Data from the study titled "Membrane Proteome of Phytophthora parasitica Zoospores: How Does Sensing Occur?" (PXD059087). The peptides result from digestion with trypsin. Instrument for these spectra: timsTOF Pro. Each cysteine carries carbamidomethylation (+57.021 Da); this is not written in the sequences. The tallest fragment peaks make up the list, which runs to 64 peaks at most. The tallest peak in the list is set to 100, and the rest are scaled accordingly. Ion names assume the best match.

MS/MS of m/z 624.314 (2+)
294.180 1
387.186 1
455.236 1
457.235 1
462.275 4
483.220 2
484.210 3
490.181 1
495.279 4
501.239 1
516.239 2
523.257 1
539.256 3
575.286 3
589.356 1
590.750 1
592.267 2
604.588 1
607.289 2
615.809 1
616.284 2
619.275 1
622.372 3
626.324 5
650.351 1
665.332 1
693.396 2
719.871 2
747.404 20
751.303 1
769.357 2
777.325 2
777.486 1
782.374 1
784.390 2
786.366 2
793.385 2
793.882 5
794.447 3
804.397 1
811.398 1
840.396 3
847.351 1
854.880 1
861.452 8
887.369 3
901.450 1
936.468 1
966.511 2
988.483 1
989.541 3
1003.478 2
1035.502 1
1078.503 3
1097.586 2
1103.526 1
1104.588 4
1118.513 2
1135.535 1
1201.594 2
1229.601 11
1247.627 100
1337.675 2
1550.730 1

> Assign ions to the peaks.
1247.627 precursor; 747.404 y7; 861.452 y8; 495.279 y9 2+; 1104.588 y10; 462.275 y4; 484.210 b4-NH3; 989.541 y9; 483.220 b4-H2O; 786.366 b7; 650.351 y6; 501.239 b4; 615.809 precursor-NH3 2+; 294.180 y2; 387.186 b3

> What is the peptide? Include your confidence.
  [Acetyl]-TDKNPTSPAFK: 0.90